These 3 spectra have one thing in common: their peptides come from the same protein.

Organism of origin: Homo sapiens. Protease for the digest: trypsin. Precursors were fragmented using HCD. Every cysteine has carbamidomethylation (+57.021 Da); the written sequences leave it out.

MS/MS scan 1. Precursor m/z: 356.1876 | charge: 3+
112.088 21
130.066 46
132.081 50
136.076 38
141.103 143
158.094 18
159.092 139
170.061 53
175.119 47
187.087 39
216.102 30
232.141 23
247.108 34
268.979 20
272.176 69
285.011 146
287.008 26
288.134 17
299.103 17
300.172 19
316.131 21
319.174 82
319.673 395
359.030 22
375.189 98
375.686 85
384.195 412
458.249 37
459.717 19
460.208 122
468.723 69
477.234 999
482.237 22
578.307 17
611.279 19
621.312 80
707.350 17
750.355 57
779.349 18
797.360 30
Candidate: LWEYRSGR (prob. 99%)
Annotation: y7 2+ (477.234), y6 2+ (384.195), y5 2+ (319.673), immonium W (159.092), y6-H2O 2+ (375.189), y3 (319.174), y5-NH3 (621.312), y7-NH3 2+ (468.723), a2 (272.176), y6-NH3 (750.355), y1 (175.119), immonium Y (136.076), y4-NH3 (458.249), y2 (232.141), immonium R-NH3 (112.088), int(WE) (316.131), b2 (300.172), y1-NH3 (158.094), int(WE-CO) (288.134)

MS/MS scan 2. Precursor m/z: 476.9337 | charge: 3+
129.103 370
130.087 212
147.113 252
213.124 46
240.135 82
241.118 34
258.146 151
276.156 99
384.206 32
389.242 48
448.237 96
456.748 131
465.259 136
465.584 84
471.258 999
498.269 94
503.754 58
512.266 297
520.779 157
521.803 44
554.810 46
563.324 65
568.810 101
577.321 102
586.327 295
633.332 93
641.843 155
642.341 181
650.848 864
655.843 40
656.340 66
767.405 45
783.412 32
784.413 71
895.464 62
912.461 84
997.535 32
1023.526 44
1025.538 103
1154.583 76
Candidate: KEERLQQQLEK (prob. 98%)
Annotation: precursor-NH3 3+ (471.258), y10 2+ (650.848), y1-H2O (129.103), b8-NH3 2+ (512.266), y9 2+ (586.327), y1 (147.113), y1-NH3 (130.087), y10-NH3 2+ (642.341), b8 2+ (520.779), b10 2+ (641.843), b2 (258.146), b7 2+ (456.748), b9 2+ (577.321), b9-NH3 2+ (568.810), y2 (276.156), b7-NH3 2+ (448.237), int(LQQQ) (498.269), b10-NH3 2+ (633.332), b2-H2O (240.135), b7-NH3 (895.464), y3 (389.242), b6-NH3 (767.405), y8 2+ (521.803), b8-NH3 (1023.526), b2-NH3 (241.118), b6-NH3 2+ (384.206)

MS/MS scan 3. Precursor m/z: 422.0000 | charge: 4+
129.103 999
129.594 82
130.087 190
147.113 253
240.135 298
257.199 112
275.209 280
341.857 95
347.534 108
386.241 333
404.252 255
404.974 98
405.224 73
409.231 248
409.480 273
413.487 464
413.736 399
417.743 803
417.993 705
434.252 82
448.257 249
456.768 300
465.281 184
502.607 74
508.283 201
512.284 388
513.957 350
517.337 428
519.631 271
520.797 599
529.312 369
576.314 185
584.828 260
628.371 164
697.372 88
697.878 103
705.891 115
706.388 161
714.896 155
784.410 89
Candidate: KKEERLQQQLEKK (prob. 99%)
Annotation: b2 2+ (129.103), precursor-NH3 4+ (417.743), precursor-NH3 4+ isotope (417.993), b8 2+ (520.797), y4 (517.337), b8-NH3 2+ (512.284), b3 (386.241), b7 2+ (456.768), y2 (275.209), y12 3+ (519.631), b9 2+ (584.828), y3 (404.252), y1 (147.113), b7-NH3 2+ (448.257), y1-NH3 (130.087), b9-NH3 2+ (576.314), y5-NH3 (628.371), y11-NH3 2+ (706.388), y11 2+ (714.896), b11 2+ (705.891), b2 (257.199), b8 3+ (347.534), b11-NH3 2+ isotope (697.878), b11-NH3 2+ (697.372), y2-NH3 2+ (129.594)

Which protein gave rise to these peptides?
tRNA (guanine-N(7)-)-methyltransferase non-catalytic subunit WDR4 (WDR4, P57081).

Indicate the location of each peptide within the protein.
LWEYRSGR (215-222), KKEERLQQQLEKK (374-386), KEERLQQQLEK (375-385).

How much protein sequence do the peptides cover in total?
5% coverage, from 21 of 412 residues.